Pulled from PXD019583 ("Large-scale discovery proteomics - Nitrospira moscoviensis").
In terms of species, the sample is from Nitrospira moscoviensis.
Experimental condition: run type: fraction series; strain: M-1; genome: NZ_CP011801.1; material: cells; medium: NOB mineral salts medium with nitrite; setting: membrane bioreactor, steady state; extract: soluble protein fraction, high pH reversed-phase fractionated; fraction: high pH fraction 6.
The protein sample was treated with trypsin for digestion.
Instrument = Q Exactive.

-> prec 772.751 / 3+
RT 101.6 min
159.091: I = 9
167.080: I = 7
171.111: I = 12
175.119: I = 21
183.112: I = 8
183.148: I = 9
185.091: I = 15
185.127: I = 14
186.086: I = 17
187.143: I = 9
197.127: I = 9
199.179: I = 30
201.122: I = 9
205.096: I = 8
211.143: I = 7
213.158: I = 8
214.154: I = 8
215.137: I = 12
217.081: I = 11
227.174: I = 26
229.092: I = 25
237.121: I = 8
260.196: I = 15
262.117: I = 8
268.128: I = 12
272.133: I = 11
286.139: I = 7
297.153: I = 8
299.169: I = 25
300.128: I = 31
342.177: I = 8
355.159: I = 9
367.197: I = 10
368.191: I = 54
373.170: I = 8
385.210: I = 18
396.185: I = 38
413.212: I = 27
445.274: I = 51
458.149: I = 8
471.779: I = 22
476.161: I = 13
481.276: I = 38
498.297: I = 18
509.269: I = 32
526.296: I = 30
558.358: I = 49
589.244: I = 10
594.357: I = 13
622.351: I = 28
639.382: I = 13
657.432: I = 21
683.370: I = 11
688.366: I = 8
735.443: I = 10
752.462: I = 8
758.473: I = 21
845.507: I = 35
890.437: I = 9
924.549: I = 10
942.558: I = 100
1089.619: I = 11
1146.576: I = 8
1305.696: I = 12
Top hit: GGNALLIIGSDTDFPSTVLGQIK
Estimated confidence: almost certain
Elemental formula: C103H170N26O34
Matched intensity: 71%
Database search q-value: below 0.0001
Species: Nitrospira moscoviensis
Observed mass: 2315.231 Da
Assignments: 942.558: y9, 445.274: y4, 558.358: y5, 396.185: b5-NH3, 845.507: y8, 509.269: b6-NH3, 300.128: b4, 526.296: b6, 199.179: int(LL-CO), 622.351: b7-NH3, 413.212: b5, 227.174: int(LL), 229.092: b3, 299.169: int(NAL), 471.779: y9^2+, 758.473: y7, 657.432: y6, 498.297: a6, 186.086: int(NA), 260.196: y2, 185.091: int(PS), 185.127: int(AL), 639.382: b7, 171.111: int(IG), 268.128: int(PST-H2O), 1305.696: y12, 217.081: int(DT), 272.133: a4, 1089.619: y10, 735.443: b8-NH3, 924.549: y9-H2O, 201.122: int(TV), 213.158: int(VL), 183.112: int(TV-H2O), 373.170: int(IGSD), 752.462: b8, 286.139: int(PST), 167.080: int(PS-H2O)